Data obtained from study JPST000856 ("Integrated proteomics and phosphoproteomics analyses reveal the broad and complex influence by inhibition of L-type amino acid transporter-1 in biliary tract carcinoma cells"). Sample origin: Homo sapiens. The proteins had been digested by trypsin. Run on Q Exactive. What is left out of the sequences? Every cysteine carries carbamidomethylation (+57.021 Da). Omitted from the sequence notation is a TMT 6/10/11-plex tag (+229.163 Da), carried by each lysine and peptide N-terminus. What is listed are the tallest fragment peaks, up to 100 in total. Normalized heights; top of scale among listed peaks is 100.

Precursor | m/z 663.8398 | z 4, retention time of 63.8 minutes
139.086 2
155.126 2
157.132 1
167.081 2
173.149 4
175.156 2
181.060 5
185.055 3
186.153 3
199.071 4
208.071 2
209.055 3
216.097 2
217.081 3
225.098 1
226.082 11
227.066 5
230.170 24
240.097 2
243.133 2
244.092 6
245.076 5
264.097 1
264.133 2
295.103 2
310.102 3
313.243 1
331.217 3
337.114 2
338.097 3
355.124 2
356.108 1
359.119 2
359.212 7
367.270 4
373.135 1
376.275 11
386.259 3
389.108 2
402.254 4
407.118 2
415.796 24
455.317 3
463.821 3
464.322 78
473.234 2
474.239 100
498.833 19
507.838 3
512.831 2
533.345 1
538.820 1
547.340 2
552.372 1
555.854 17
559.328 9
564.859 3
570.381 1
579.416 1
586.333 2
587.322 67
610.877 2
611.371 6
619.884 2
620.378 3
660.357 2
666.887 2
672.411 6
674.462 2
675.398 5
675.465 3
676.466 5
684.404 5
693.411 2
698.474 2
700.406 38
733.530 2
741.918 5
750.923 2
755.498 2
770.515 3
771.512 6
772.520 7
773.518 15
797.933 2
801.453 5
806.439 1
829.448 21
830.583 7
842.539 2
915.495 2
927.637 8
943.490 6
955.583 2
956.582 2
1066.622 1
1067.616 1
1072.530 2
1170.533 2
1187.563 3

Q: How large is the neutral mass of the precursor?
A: 2651.330 Da, which is the difference m/z − 1.00728 multiplied by 4.

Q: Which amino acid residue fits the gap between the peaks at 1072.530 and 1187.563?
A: The two peaks differ by 115.033; this matches aspartate (D), residue mass 115.027.

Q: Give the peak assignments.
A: 474.239 b2, 464.322 y4^2, 587.322 b3, 700.406 b4, 230.170 intact tag, 415.796 y3^2, 829.448 b5, 498.833 y5-H3PO4^2, 555.854 y6-H3PO4^2, 376.275 y1, 226.082 int EN-H2O, 559.328 a3, 927.637 y4, 830.583 y3, 359.212 b1, 672.411 a4, 943.490 b6, 244.092 int EN, 684.404 y8-H3PO4^2, 741.918 y9-H3PO4^2, 227.066 int ED-H2O, 801.453 a5, 245.076 int ED, 367.270 y2^2, 455.317 int PK, 217.081 int ED-CO, 331.217 a1, 1187.563 b8, 355.124 int ENE-H2O, 619.884 y7-H3PO4^2, 216.097 int EN-CO, 1170.533 b8-NH3, 1072.530 b7, 733.530 y2, 915.495 a6, 243.133 int LE, 359.119 int NED, 660.357 y7-NH3^2, 373.135 int ENE, 538.820 y5-H2O^2, 806.439 y10-H3PO4^2, 552.372 int PPK

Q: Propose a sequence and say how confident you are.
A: EDILENEDEQNS[Phospho]PPKK 0.99